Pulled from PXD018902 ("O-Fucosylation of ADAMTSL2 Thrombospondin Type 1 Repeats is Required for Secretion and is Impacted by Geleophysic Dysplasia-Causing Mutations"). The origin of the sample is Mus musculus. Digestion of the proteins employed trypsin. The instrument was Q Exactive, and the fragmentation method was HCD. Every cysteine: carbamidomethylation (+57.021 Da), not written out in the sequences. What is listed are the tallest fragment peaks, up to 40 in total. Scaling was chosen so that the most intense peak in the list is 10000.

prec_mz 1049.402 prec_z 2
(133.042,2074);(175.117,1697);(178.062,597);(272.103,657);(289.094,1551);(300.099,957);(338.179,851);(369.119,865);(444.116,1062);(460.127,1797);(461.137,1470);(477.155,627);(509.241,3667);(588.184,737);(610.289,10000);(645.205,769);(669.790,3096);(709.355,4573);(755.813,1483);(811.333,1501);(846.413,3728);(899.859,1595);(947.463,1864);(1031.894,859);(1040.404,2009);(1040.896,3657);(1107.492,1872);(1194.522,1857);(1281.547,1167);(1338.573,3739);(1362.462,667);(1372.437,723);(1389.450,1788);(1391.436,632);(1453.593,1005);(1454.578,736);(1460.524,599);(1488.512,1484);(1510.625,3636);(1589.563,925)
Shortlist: no reliable match
Observed mass: 2096.789 Da